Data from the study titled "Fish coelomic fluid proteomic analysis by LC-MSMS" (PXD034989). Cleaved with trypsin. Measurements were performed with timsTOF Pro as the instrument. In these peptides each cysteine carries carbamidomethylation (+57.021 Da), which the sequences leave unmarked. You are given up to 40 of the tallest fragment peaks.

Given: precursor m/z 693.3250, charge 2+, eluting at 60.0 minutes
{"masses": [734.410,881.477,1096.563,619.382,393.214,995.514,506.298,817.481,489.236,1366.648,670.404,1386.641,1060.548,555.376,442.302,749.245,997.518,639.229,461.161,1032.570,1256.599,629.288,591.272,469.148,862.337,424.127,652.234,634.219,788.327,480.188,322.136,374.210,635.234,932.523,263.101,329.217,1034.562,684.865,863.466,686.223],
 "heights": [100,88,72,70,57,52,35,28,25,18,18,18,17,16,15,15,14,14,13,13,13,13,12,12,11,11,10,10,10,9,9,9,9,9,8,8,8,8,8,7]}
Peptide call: ECTNFDLIM[+15.9949]VK
Confidence: firm, 99%
Mods: oxidation on M9
Formula: C59H96N14O20S2
Monoisotopic mass: 1384.6367 Da
Share of listed intensity explained: 73%
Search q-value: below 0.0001
Measured neutral mass: 1384.635 Da
Residues the ladder does not order: M9-K11
Assigned peaks:
734.410,y6
881.477,y7
1096.563,y9
619.382,y5
393.214,y3
995.514,y8
506.298,y4
817.481,y7-CH4SO
489.236,int(DLIM[+15.9949])
442.302,y4-CH4SO
749.245,b6-H2O
1032.570,y9-CH4SO
1256.599,y10
862.337,b7-H2O
652.234,b5
634.219,b5-H2O
374.210,int(LIM[+15.9949])
263.101,int(FD)
329.217,y3-CH4SO
863.466,y7-H2O